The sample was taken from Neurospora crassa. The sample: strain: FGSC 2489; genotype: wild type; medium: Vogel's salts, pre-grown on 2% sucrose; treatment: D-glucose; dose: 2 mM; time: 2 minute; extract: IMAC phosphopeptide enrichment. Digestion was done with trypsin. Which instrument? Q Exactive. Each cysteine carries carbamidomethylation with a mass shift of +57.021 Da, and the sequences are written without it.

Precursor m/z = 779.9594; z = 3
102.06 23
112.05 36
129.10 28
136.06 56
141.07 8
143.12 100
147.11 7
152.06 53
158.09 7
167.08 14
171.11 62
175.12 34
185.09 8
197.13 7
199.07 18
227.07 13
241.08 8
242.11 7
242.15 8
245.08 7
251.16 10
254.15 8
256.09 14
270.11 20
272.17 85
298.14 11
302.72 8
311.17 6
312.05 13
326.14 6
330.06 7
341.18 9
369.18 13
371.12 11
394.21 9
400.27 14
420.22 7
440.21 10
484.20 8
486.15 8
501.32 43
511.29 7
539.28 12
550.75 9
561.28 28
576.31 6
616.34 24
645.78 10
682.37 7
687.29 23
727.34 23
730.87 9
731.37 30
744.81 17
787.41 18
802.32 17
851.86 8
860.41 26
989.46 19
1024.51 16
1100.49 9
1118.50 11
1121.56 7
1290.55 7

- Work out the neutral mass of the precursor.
  Applying (m/z − 1.00728) × 3 yields 2336.856 Da.

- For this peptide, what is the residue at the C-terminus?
  Arginine, written R.

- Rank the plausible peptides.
  1. GLAS[Phospho]EVDDT[Phospho]GDEEEDDTKPR [99%]

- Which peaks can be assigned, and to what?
  E immonium at 102.06, a2 at 143.12, y1-NH3 at 158.09, b2 at 171.11, y1 at 175.12, int. DE-H2O at 227.07, b3 at 242.15, int. DE at 245.08, y4^2+ at 251.16, y2 at 272.17, b4-H3PO4 at 311.17, y3 at 400.27, b5-H3PO4 at 440.21, y4 at 501.32, b6-H3PO4 at 539.28, y9-H2O^2+ at 550.75, y5 at 616.34, y11^2+ at 645.78, y12-H3PO4^2+ at 687.29, y6 at 731.37, y13-H3PO4^2+ at 744.81, y14-H3PO4^2+ at 802.32, y15-H3PO4^2+ at 851.86, y7 at 860.41, y8 at 989.46, y9-H2O at 1100.49, y9 at 1118.50, y11 at 1290.55